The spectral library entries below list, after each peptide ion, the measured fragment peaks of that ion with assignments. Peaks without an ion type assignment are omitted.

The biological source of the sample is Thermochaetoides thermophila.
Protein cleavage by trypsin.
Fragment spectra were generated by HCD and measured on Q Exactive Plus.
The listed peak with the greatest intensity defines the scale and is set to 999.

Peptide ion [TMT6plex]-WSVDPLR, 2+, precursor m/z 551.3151
158.092 ... 26 y1-NH3+,
175.118 ... 270 y1+,
183.148 ... 28 int PL-CO,
211.143 ... 23 int PL,
230.170 ... 193 cleaved tag,
271.175 ... 23 y2-NH3+,
367.245 ... 32 y3-H2O+,
368.228 ... 74 y3-NH3+,
385.254 ... 902 y3+,
388.255 ... 30 a1+,
416.248 ... 63 b1+,
503.281 ... 61 b2+,
602.348 ... 55 b3+,
686.380 ... 47 y6+,
717.375 ... 999 b4+,
814.428 ... 28 b5+,
927.516 ... 30 b6+
Match confidence: very high

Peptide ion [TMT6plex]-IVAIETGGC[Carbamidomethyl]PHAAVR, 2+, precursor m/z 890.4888
175.118 ... 256 y1+,
230.169 ... 817 cleaved tag,
315.258 ... 514 a1+,
343.253 ... 999 b1+,
345.223 ... 72 y3+,
414.327 ... 92 a2+,
416.260 ... 74 y4+,
442.321 ... 714 b2+,
513.358 ... 751 b3+,
626.442 ... 397 b4+,
650.372 ... 250 y6+,
682.862 ... 259 b11++,
718.380 ... 158 b12++,
753.898 ... 245 b13++,
755.484 ... 387 b5+,
803.434 ... 122 b14++,
856.531 ... 101 b6+,
867.422 ... 101 y8+,
881.485 ... 166 prec-H2O++,
881.980 ... 376 prec-NH3++,
924.446 ... 322 y9+,
970.574 ... 90 b8+,
1025.492 ... 573 y10+,
1102.608 ... 74 a9+,
1130.605 ... 228 b9+,
1154.534 ... 621 y11+,
1267.619 ... 475 y12+,
1338.656 ... 797 y13+,
1437.723 ... 815 y14+
Match confidence: very high

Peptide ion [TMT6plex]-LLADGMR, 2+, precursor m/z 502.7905
104.053 ... 39 Imm-M,
112.087 ... 34 Imm-R-NH3,
158.092 ... 126 y1-NH3+,
175.118 ... 309 y1+,
230.170 ... 287 cleaved tag,
289.132 ... 38 y2-NH3+,
315.258 ... 93 a1+,
343.253 ... 171 b1+,
346.153 ... 43 y3-NH3+,
363.180 ... 999 y3+,
456.337 ... 148 b2+,
461.180 ... 32 y4-NH3+,
493.784 ... 67 prec-H2O++,
527.374 ... 125 b3+,
549.243 ... 70 y5+,
642.401 ... 805 b4+,
662.329 ... 182 y6+,
699.422 ... 408 b5+,
802.468 ... 89 a6+,
830.469 ... 100 b6+
Match confidence: very high

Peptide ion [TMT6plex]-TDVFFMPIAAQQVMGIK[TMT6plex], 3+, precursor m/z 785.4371
120.080 ... 89 Imm-F,
183.149 ... 110 int PI-CO,
200.102 ... 55 int AQ,
211.144 ... 68 int PI,
230.169 ... 73 cleaved tag,
257.123 ... 60 int QQ,
282.180 ... 169 int PIA,
353.217 ... 53 int PIAA,
376.274 ... 386 y1+,
446.244 ... 59 b2+,
481.276 ... 57 int PIAAQ,
489.358 ... 120 y2+,
545.312 ... 76 b3+,
546.380 ... 510 y3+,
609.333 ... 42 int PIAAQQ,
677.420 ... 665 y4+,
692.380 ... 228 b4+,
776.489 ... 302 y5+,
811.453 ... 58 a5+,
839.448 ... 612 b5+,
887.524 ... 40 y6-NH3+,
904.547 ... 138 y6+,
942.492 ... 73 a6+,
970.488 ... 999 b6+,
1032.604 ... 60 y7+,
1103.645 ... 48 y8+,
1180.624 ... 142 b8+,
1251.661 ... 129 b9+,
1322.702 ... 88 b10+
Match confidence: very high

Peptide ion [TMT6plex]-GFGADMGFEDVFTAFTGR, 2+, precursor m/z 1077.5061
120.080 ... 150 Imm-F,
175.118 ... 135 y1+,
230.169 ... 364 cleaved tag,
287.191 ... 214 b1+,
316.161 ... 82 y3-NH3+,
333.187 ... 86 y3+,
406.264 ... 175 a2+,
434.259 ... 167 b2+,
480.256 ... 98 y4+,
491.281 ... 164 b3+,
534.322 ... 92 a4+,
551.295 ... 96 y5+,
562.315 ... 133 b4+,
652.339 ... 111 y6+,
677.344 ... 999 b5+,
799.407 ... 147 y7+,
808.382 ... 210 b6+,
865.406 ... 264 b7+,
898.476 ... 738 y8+,
984.481 ... 87 a8+,
1012.471 ... 139 b8+,
1013.500 ... 168 y9+,
1068.504 ... 201 prec-H2O++,
1069.005 ... 334 prec-NH3++,
1141.513 ... 136 b9+,
1142.540 ... 137 y10+,
1256.540 ... 668 b10+,
1289.603 ... 95 y11+,
1346.631 ... 217 y12+,
1355.613 ... 152 b11+,
1477.673 ... 509 y13+,
1502.674 ... 96 b12+,
1592.698 ... 100 y14+,
1720.759 ... 79 y16+
Match confidence: very high

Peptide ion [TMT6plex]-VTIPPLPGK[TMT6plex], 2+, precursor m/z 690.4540
230.169 ... 301 cleaved tag,
301.243 ... 70 a1+,
329.237 ... 125 b1+,
376.274 ... 137 y1+,
419.272 ... 134 y6++,
430.285 ... 345 b2+,
515.374 ... 105 a3+,
525.359 ... 87 b3-H2O+,
530.349 ... 439 y3+,
543.369 ... 451 b3+,
643.433 ... 56 y4+,
740.486 ... 119 y5+,
837.538 ... 999 y6+,
850.560 ... 48 b6+,
1051.669 ... 71 y8+
Match confidence: very high